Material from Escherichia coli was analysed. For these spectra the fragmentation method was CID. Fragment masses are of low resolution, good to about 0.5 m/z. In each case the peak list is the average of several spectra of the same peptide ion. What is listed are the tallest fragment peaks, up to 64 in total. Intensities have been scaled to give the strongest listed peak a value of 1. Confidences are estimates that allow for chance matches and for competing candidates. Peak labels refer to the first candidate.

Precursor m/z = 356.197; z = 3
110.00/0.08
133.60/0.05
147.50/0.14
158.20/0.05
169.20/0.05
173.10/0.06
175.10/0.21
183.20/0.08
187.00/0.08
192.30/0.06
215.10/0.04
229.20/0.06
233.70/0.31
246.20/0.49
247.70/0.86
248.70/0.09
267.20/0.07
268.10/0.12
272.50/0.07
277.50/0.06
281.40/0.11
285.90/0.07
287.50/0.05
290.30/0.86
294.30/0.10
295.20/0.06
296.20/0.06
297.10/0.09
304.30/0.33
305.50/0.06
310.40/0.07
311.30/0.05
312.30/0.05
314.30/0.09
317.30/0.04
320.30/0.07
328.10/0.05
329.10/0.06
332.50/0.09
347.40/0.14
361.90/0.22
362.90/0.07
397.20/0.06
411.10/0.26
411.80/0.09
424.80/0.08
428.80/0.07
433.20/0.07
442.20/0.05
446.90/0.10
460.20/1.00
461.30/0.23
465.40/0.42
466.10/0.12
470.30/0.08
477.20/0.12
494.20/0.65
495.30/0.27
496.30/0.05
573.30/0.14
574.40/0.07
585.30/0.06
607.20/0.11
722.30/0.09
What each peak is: 147.50 -> b2++ | 173.10 -> y3++ | 175.10 -> y1 | 246.20 -> y2 | 247.70 -> b4++ | 304.30 -> b5++ | 361.90 -> b6++ | 411.10 -> b7++ | 442.20 -> y4-H2O | 446.90 -> b8++ | 460.20 -> y4 | 461.30 -> y4 isotope | 465.40 -> y8++ | 477.20 -> b4-NH3 | 494.20 -> b4 | 495.30 -> b4 isotope | 573.30 -> y5 | 574.40 -> y5 isotope | 607.20 -> b5 | 722.30 -> b6
Sequence: HRAEIDVAR
Confidence: 0.99
Modified residues: none
Elemental formula: C44H75N17O14
Matched intensity: 58%
Protein's organism: Escherichia coli